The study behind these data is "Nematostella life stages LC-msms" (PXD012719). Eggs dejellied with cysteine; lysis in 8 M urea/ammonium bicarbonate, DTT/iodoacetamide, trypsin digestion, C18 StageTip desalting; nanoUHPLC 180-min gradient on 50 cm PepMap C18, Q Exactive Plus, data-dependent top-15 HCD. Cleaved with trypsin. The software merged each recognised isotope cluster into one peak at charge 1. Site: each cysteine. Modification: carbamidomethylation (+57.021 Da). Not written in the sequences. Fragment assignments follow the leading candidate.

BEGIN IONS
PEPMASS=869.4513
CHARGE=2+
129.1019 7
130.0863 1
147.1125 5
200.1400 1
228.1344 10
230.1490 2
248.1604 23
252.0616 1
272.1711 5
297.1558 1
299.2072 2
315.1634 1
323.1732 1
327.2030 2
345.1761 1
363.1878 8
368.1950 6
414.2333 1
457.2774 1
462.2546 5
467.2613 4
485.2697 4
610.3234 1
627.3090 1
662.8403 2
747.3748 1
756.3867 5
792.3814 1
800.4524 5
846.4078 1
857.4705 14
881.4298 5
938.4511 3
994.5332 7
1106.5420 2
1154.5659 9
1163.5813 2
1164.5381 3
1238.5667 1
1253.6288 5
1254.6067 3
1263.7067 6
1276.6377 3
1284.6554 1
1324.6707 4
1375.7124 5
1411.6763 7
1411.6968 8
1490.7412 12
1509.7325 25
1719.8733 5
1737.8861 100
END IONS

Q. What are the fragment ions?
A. 147.1125 y1 | 248.1604 y2 | 363.1878 y3 | 462.2546 y4 | 800.4524 y8 | 857.4705 y9 | 994.5332 y10 | 1154.5659 y11 | 1253.6288 y12 | 1324.6707 y13 | 662.8403 y13²⁺ | 1411.6968 y14 | 228.1344 b3 | 327.2030 b4 | 414.2333 b5 | 485.2697 b6 | 881.4298 b9 | 938.4511 b10 | 1106.5420 b12 | 1276.6377 b14 | 1375.7124 b15 | 1490.7412 b16 | 129.1019 y1-H2O | 130.0863 y1-NH3 | 230.1490 y2-H2O | 345.1761 y3-H2O | 747.3748 y15-NH3²⁺ | 467.2613 b6-H2O | 200.1400 a3 | 299.2072 a4 | 457.2774 a6 | 1737.8861 parent

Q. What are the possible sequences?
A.
* GGIVSAVCHGPAGIVDTK: very high

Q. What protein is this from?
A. DJ-1/PfpI domain-containing protein (NEMVEDRAFT_v1g231045, A7SWG9), residues 120 to 137.

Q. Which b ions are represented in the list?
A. b3, b4, b5, b6, b9, b10, b12, b14, b15 and b16.